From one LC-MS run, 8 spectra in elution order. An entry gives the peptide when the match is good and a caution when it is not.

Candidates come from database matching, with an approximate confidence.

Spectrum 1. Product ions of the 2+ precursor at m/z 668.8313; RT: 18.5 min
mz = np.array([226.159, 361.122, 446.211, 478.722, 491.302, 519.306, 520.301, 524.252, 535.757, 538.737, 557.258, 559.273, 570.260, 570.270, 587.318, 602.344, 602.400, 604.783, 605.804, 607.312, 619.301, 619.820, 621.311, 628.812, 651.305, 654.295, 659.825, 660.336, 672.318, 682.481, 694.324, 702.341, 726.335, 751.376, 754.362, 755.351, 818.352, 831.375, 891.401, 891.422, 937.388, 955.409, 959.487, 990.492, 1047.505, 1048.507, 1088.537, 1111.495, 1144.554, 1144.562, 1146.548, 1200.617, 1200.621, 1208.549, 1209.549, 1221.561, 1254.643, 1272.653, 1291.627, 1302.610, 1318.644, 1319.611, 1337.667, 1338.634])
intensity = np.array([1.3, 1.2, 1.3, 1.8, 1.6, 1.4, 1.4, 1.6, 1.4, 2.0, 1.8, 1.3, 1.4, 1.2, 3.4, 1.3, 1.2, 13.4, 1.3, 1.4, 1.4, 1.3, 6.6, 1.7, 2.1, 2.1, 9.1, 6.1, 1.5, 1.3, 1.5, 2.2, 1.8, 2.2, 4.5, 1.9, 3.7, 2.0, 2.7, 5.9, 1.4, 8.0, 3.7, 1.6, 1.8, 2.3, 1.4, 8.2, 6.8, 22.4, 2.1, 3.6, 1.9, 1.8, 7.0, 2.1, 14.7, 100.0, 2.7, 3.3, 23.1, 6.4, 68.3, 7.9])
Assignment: KPGVHM[Oxidation]TMTYR [0.90]
Precursor mass error: +4.0 ppm
Intensity explained: 16%
Precursor neutral mass: 1335.648 Da
Residues whose order the peaks leave open: G3-V4, M6-T7, M8-R11
Fragment matches: y10^2+ 604.783, precursor-18^2+ 659.825, y9 1111.495, y7 955.409, y10-64 1144.554, y6 818.352, y9-64 iso1 1048.507, y5-17 654.295, y9-64 1047.505, y10 1208.549, y7-18 937.388, b5 519.306, b6-64 602.344, b2 226.159, y4 570.270
Further peaks fit a co-eluting peptide: HIQKEDVPSER, charge 2, m/z 669.35; its peaks: y5 587.318, y6 702.341, b6 751.376, y10 1200.621

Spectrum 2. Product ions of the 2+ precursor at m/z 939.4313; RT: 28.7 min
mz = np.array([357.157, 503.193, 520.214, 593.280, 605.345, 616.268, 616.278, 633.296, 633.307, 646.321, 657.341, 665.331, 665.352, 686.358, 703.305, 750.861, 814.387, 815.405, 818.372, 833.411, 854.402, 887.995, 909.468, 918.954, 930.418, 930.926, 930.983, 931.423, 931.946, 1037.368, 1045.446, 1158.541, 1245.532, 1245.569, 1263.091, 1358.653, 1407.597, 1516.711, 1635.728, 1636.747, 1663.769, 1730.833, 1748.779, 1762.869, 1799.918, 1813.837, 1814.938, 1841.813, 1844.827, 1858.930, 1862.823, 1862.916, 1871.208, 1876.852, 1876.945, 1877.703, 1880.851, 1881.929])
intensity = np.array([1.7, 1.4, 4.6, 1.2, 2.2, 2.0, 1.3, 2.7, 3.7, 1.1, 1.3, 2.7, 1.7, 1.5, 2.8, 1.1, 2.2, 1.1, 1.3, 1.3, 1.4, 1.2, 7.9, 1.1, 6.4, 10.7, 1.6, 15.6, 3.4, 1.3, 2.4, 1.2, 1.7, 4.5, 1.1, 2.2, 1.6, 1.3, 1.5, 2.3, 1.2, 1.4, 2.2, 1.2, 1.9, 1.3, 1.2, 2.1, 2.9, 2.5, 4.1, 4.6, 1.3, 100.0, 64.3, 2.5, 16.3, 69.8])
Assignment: QNNYISIDDEHESVSK [0.99]
Precursor mass error: +2.2 ppm
Intensity explained: 17%
Precursor neutral mass: 1876.848 Da
Residues whose order the peaks leave open: Q1-N2, H11-K16
Fragment matches: b8-17 931.423, precursor-17^2+ 930.926, y8 930.418, b4 520.214, y11 1245.569, b6-17 703.305, b5 633.296, y9 1045.446, y12 1358.653, b5-17 616.268, b3 357.157, y6 686.358, y14 1635.728, b4-17 503.193, b7 833.411, y14^2+ 818.372, y10 1158.541, y7 815.405

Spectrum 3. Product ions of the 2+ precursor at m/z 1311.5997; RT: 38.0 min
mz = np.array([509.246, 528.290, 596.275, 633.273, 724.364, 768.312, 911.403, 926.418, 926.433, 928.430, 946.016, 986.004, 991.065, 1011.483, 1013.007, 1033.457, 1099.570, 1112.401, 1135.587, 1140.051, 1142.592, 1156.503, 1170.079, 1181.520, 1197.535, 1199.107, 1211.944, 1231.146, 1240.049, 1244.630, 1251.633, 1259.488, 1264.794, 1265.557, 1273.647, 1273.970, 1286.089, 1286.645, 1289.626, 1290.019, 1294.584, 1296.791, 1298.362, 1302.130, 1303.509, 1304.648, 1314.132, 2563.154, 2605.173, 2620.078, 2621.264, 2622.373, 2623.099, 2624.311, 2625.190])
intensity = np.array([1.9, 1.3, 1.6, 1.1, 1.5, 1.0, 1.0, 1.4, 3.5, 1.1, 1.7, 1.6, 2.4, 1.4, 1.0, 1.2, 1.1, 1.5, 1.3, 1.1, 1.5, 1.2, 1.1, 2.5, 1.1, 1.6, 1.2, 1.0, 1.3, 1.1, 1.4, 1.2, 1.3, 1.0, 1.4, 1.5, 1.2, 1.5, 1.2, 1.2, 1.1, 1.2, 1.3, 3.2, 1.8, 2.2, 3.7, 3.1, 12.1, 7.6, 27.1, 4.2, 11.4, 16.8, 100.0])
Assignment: IFEENSTFDVVHYDSDKSYNGR [0.60]
Precursor neutral mass: 2621.185 Da
Fragment matches: y8 926.433, y20^2+ 1181.520, y4 509.246, y5 596.275, y6 724.364

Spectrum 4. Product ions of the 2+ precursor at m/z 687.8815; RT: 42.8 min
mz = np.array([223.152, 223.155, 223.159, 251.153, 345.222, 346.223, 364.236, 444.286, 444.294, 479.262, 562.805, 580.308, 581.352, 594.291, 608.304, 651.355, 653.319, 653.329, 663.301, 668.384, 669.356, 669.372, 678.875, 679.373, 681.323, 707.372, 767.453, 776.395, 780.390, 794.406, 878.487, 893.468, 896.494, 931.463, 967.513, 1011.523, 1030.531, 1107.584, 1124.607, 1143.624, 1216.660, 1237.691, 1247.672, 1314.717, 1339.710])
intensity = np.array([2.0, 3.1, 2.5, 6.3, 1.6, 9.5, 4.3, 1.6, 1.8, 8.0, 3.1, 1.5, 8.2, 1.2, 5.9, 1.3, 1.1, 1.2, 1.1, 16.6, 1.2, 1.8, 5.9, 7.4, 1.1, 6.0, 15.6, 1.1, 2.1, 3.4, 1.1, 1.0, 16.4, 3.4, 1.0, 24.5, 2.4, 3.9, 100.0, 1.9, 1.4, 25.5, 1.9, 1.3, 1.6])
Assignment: HILDEVSHVLGR [0.99]
Precursor mass error: +5.0 ppm
Intensity explained: 92%
Precursor neutral mass: 1373.748 Da
Residues whose order the peaks leave open: G11-R12
Fragment matches: y10 1124.607, y11 1237.691, y9 1011.523, y6 668.384, y8 896.494, y7 767.453, b3-18 346.223, y5 581.352, b4 479.262, precursor-18^2+ iso1 679.373, b2 251.153, b6 707.372, b5 608.304, precursor-18^2+ 678.875, b3 364.236, y10-17 1107.584, b7 794.406, b8 931.463, a2 223.155, y10^2+ 562.805, b9 1030.531, b10 1143.624, y4 444.294, y3 345.222, a5 580.308, y6-17 651.355, b7-18 776.395, y8-18 878.487

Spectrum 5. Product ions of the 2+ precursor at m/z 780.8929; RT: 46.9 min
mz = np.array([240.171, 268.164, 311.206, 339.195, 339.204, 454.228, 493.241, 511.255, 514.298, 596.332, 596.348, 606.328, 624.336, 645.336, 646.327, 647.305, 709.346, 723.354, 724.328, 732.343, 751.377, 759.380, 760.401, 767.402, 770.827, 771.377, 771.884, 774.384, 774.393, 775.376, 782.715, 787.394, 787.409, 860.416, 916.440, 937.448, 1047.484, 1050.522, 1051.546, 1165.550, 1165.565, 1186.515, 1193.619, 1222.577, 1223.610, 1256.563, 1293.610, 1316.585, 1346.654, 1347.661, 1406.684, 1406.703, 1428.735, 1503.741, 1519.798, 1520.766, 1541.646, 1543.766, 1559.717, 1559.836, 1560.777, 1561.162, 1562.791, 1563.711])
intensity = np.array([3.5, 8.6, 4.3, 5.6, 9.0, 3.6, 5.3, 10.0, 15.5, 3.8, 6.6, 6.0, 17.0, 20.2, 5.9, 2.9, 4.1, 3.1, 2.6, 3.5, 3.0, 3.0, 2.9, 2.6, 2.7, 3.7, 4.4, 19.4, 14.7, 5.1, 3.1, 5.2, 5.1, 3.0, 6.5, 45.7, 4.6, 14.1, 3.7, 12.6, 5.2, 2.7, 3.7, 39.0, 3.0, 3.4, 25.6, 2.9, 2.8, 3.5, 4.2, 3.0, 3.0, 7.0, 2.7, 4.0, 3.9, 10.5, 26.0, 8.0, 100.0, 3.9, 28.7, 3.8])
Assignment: GPIAGDLYEMPLER [0.99]
Precursor mass error: +3.8 ppm
Intensity explained: 65%
Precursor neutral mass: 1559.771 Da
Residues whose order the peaks leave open: P11-R14
Fragment matches: precursor 1560.777, y7 937.448, y10 1222.577, y11 1293.610, y5 645.336, y6 774.384, b7 624.336, y4 514.298, y8 1050.522, y9 1165.550, b6 511.255, b4 339.204, b3 268.164, y13 1503.741, b9 916.440, b7-18 606.328, b6-18 493.241, b8 787.394, b10 1047.484, precursor-18^2+ 771.884, a4 311.206, int. PIAGD 454.228, a3 240.171, y12 1406.703, y11^2+ 647.305

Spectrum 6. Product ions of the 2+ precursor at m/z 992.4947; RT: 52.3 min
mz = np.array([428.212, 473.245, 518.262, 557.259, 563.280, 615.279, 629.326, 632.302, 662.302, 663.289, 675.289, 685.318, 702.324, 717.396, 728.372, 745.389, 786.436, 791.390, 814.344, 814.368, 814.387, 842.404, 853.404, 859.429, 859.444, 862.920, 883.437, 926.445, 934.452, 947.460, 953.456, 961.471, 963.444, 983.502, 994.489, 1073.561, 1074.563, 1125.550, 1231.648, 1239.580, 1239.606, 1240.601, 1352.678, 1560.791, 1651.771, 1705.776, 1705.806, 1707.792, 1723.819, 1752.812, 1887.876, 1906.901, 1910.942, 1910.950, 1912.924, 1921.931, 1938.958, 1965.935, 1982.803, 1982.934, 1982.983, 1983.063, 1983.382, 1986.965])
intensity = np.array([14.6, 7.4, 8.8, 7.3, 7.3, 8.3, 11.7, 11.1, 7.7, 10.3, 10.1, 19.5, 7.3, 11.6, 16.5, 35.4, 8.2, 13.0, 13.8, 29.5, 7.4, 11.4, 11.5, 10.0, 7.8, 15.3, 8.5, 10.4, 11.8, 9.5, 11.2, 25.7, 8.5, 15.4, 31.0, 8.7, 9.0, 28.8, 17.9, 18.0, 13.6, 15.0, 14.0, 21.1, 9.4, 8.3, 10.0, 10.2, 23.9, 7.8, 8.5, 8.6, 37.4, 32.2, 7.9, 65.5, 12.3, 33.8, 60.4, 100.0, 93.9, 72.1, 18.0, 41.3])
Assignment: FIQENINPTIEFDEFK [0.90]
Precursor mass error: +6.2 ppm
Intensity explained: 22%
Precursor neutral mass: 1982.975 Da
Residues whose order the peaks leave open: F1-I2, Q3-E4, P8-I10, F12-K16
Fragment matches: b6 745.389, y6 814.368, y9 1125.550, y14 1723.819, y5 685.318, y10 1239.580, b6-17 728.372, y11 1352.678, a6 717.396, y14-18^2+ 853.404, b7-17 842.404, b5 632.302, b7 859.429, y14-18 1705.806, b4 518.262, b5-17 615.279, y9^2+ 563.280

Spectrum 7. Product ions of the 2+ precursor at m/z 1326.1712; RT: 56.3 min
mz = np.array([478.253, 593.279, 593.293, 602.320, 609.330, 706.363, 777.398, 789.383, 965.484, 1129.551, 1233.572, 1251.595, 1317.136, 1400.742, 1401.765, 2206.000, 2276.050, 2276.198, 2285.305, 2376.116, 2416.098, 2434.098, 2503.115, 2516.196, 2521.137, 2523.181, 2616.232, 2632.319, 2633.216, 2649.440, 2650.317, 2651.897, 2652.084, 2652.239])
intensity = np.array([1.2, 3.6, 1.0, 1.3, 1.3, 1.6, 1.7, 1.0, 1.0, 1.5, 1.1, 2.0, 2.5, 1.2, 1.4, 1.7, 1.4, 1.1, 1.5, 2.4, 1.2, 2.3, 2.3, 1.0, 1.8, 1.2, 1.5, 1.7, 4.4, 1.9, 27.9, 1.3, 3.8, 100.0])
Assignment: EM[Oxidation]VILTQEQYPQPINIEFLSDK [0.60]
Precursor neutral mass: 2650.328 Da
Fragment matches: precursor-18^2+ 1317.136, b10 1251.595, b5 602.320, y5 609.330, y12 1400.742, b10-18 1233.572, y19 2276.198, y8 965.484

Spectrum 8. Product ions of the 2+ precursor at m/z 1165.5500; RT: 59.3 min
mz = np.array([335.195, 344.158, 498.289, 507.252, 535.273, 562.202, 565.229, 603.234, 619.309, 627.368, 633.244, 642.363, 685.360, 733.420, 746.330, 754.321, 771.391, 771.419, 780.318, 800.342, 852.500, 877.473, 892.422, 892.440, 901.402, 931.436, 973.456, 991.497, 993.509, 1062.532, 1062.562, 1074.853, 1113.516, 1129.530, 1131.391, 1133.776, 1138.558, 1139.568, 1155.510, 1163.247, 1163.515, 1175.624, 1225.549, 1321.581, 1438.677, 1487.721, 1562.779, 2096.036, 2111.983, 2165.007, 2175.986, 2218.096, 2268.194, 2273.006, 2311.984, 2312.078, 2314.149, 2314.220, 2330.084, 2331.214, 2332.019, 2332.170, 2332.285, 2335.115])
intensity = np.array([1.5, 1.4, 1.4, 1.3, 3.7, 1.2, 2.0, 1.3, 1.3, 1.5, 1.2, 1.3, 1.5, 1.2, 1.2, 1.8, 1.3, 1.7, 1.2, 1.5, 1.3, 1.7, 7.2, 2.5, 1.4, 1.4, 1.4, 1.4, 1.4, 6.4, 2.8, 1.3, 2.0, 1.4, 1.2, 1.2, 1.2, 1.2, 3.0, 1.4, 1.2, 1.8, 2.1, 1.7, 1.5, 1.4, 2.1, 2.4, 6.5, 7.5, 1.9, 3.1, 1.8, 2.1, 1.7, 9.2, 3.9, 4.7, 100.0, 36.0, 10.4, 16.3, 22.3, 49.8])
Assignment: AFC[Carbamidomethyl]GGASFDELLAVDELEASTK [0.90]
Precursor mass error: +3.0 ppm
Intensity explained: 37%
Precursor neutral mass: 2329.085 Da
Residues whose order the peaks leave open: A1-F2, C3-L11, D15-L17, E18-A19, S20-K22
Fragment matches: precursor 2330.084, y8 892.422, y20 2111.983, y10 1062.532, y5 535.273, y11 1175.624, b13-18 1321.581, y3 335.195, b14 1438.677, y9 991.497, b8-18 780.318, b7-18 633.244

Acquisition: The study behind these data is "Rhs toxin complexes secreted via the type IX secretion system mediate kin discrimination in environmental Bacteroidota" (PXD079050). The sample material stems from Chryseobacterium nematophagum. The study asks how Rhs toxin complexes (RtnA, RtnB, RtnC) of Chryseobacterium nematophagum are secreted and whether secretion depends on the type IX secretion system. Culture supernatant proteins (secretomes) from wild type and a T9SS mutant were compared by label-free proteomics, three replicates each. Overnight culture supernatants were filtered and proteins precipitated with TCA, then digested with trypsin by FASP. Peptides were run by nanoLC on a C18 Aurora column coupled to a timsTOF HT in DDA-PASEF mode. Sample conditions: material: culture supernatant (secreted proteins); time: overnight culture; extract: TCA precipitation. The peptides result from digestion with trypsin. What were the spectra measured on? timsTOF HT.